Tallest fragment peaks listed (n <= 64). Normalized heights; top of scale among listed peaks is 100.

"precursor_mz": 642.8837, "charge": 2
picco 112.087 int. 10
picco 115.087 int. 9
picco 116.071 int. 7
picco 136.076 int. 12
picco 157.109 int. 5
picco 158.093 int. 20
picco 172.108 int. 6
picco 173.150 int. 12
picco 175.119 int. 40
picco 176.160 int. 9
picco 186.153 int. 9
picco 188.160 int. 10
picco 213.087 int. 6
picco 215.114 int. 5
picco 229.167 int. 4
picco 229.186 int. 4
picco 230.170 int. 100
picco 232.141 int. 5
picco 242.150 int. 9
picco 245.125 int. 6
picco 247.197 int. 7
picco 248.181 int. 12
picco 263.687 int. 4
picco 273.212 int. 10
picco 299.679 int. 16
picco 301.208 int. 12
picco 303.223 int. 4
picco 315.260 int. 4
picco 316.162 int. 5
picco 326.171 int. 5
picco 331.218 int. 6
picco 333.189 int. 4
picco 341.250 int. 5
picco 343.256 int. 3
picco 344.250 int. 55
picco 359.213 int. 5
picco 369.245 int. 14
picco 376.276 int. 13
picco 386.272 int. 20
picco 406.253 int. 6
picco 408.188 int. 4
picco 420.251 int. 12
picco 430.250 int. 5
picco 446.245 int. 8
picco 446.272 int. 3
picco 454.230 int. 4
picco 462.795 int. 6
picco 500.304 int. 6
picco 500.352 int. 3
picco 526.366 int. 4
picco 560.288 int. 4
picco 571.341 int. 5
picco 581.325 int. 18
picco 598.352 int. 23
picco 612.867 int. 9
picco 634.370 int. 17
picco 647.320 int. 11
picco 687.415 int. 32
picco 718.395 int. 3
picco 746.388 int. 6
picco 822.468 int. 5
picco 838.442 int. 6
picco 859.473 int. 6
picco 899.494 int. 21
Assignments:
175.119: y1 +R
232.141: y2 +G
333.189: y3 +T
446.272: y4 +L
687.415: y6 +LQ
899.494: y8 +PD
386.272: b1 +[TMT6plex]-R
598.352: b3 +PD
420.251: b5(2+) +LQ
157.109: y1-H2O
158.093: y1-NH3
215.114: y2-NH3
316.162: y3-NH3
581.325: b3-NH3
822.468: b5-NH3
634.370: p-NH3(2+)
326.171: internal-PDL
454.230: internal-PDLQ
112.087: Imm-R-NH3
230.170: tag ion
Putative peptide: [TMT6plex]-RPDLQLTGR
Posterior probability: 99%
Not ruled out: nothing close
Modifications: a TMT 6/10/11-plex tag on the N-terminus; Chemical formula: C52[13C]4H98N17[15N]O16; Precursor neutral mass: 1283.753 Da; Residues the ladder does not order: P2-D3, L4-Q5
Likely also present: [TMT6plex]-TDNSVLYSR, 2+, precursor 642.34. Ions: b2 446.245, b3 560.288, b4 647.320, b5 746.388, y7 838.442, b6 859.473

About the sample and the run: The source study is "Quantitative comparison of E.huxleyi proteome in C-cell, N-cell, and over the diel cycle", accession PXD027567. The biological source of the sample is Emiliania huxleyi. Quantitative TMT proteomics of whole-cell Emiliania huxleyi proteome over a 24 hour light/dark cycle, and comparing calcifying C-cells with non-calcifying N-cells. The design samples time points across the diel cycle. Protein digestion was performed with trypsin. Acquisition details: instrument Q Exactive HF, fragmentation HCD.